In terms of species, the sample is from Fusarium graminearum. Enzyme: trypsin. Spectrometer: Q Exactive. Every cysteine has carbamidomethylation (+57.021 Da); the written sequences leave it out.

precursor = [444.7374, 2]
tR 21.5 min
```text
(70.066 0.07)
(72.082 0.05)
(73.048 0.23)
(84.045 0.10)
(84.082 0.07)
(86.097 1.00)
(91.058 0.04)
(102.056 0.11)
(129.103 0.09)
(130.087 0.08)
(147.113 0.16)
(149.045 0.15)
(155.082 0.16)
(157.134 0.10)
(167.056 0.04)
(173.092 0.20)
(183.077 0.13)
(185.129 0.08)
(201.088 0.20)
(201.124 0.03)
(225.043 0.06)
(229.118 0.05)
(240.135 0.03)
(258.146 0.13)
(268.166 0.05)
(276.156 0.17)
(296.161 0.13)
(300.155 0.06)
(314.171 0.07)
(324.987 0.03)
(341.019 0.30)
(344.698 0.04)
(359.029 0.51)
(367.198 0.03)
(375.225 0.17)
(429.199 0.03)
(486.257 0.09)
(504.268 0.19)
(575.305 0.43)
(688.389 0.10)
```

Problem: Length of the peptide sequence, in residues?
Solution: A total of 8 residues.

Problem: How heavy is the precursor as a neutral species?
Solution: Evaluating 2 × (m/z − 1.00728) gives 887.460 Da.

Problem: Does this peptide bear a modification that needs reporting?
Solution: No, nothing to report.

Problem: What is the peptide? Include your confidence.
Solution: {"EALAEVEK": 0.99}

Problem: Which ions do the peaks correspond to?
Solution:
y1 +K	147.113
y2 +E	276.156
y3 +V	375.225
y4 +E	504.268
y5 +A	575.305
y6 +L	688.389
y6(2+)	344.698
b2 +EA	201.088
b3 +L	314.171
y1-H2O	129.103
y1-NH3	130.087
y2-H2O	258.146
y4-H2O	486.257
b2-H2O	183.077
b3-H2O	296.161
b4-H2O	367.198
a1	102.056
a2	173.092
internal AL-CO	157.134
internal AL	185.129
internal EV-CO	201.124
internal EV	229.118
internal AEV	300.155
internal AEVE	429.199
immonium V	72.082
immonium E-H2O	84.045
immonium K-NH3	84.082
immonium L/I	86.097

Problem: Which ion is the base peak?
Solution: m/z 86.097 is labelled immonium L/I, which refers to the immonium ion of leucine or isoleucine.

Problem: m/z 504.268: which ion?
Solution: m/z 504.268 = y4; the last 4 residues (EVEK), charge 1+.